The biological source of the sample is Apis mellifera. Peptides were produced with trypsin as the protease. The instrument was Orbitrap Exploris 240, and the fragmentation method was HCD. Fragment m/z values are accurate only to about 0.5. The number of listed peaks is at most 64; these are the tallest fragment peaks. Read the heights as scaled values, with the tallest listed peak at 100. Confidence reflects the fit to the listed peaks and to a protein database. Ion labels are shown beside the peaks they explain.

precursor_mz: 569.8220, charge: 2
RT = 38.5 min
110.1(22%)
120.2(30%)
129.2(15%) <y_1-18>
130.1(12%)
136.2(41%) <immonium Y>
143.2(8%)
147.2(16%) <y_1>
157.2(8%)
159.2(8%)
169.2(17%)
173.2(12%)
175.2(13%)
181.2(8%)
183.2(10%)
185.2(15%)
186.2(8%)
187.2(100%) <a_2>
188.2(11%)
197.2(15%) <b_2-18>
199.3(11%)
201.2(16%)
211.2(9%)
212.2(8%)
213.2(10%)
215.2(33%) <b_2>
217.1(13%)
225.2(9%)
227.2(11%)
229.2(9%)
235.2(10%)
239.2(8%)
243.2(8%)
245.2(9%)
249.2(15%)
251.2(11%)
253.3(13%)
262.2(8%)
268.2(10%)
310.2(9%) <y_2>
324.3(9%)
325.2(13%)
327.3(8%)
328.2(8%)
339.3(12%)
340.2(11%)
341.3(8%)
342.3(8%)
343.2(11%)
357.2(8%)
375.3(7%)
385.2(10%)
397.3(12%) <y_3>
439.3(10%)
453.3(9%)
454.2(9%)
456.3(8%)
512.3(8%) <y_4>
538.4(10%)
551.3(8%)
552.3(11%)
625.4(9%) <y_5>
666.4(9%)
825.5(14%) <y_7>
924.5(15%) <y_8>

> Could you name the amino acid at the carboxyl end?
Lysine, i.e. K.

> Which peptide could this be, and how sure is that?
TIVSILDSYK
Reliability: 0.99
Also possible: none

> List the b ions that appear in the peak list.
b2.

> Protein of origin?
Glutaredoxin 3 (409355, A0A7M7IS32), residues 154 to 163.

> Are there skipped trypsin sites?
No missed sites.